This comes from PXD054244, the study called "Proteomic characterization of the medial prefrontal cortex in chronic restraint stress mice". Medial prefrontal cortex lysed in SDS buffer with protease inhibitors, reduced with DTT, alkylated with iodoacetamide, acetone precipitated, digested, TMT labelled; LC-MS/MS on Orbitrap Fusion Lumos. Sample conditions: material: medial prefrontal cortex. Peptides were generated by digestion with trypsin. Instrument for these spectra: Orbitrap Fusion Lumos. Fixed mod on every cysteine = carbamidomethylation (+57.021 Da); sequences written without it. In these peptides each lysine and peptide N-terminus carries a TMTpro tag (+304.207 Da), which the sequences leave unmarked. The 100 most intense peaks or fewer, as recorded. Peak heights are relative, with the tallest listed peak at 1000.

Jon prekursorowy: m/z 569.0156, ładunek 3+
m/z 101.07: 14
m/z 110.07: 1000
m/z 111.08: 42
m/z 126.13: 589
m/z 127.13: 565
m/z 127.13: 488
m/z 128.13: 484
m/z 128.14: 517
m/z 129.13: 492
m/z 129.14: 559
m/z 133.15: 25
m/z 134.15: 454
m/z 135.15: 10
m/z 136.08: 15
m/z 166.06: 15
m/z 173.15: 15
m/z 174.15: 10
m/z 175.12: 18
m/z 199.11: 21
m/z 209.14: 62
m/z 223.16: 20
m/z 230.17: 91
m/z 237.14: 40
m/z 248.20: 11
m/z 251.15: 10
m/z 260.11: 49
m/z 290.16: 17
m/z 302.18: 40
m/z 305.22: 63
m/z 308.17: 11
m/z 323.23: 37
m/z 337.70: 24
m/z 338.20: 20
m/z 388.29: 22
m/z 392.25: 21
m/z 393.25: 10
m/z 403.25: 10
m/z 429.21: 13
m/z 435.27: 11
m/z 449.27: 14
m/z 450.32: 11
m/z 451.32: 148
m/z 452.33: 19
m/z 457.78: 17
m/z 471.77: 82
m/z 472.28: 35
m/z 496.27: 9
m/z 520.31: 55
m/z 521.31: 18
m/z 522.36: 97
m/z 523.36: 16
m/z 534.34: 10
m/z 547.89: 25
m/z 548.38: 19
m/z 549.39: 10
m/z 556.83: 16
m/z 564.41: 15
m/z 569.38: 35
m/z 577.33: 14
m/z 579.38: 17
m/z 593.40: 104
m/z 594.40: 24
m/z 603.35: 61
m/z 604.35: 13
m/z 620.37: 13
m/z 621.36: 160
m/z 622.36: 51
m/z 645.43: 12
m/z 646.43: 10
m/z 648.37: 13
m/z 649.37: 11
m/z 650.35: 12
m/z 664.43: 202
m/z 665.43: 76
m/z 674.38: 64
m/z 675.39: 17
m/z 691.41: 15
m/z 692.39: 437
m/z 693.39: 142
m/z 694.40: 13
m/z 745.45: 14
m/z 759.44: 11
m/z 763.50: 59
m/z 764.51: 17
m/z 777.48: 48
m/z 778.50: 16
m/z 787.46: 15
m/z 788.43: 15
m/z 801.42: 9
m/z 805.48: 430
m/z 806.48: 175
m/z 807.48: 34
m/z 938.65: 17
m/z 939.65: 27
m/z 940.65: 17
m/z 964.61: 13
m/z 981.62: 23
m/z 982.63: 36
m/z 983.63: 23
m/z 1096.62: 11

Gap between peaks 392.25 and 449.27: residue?
A residue mass of 57.02, that of glycine (G), matches the observed gap of 57.02.

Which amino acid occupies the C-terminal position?
Residue: lysine (K).

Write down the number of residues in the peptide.
12 residues.

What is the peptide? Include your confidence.
1. SGATALHVAAAK [firm]

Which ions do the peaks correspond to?
y1 at 451.32; y2 at 522.36; y3 at 593.40; y4 at 664.43; y5 at 763.50; b1 at 392.25; b2 at 449.27; b3 at 520.31; b4 at 621.36; b5 at 692.39; b6 at 805.48; b7(2+) at 471.77; b9(2+) at 556.83; y8-NH3(2+) at 534.34; b4-H2O at 603.35; b5-H2O at 674.38; a6 at 777.48; int(HV-CO) at 209.14; int(LH-CO) at 223.16; int(HV) at 237.14; int(LH) at 251.15; int(HVA) at 308.17; Imm-H at 110.07; tag ion at 305.22; reporter at 126.13; reporter at 127.13; reporter at 127.13; reporter at 128.13; reporter at 128.14; reporter at 129.13; reporter at 129.14; reporter at 133.15; reporter at 134.15; reporter at 135.15; Imm-H isotope at 111.08; b1 isotope at 393.25; y1 isotope at 452.33; b7(2+) isotope at 472.28; b3 isotope at 521.31; y2 isotope at 523.36; y3 isotope at 594.40; b4-H2O isotope at 604.35; b4 isotope at 622.36; y4 isotope at 665.43; b5-H2O isotope at 675.39; b5 isotope at 693.39; b5 2nd isotope at 694.40; y5 isotope at 764.51; b6 isotope at 806.48; b6 2nd isotope at 807.48

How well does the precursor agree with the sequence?
The calculated value is m/z 569.0133, and the resulting error is +4.1 ppm.

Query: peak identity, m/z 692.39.
The peak at m/z 692.39 is the ion b5, which here means the first 5 residues (SGATA), charge 1+.

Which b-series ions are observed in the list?
b1, b2, b3, b4, b5, b6, b7 and b9.

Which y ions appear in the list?
y1, y2, y3, y4 and y5.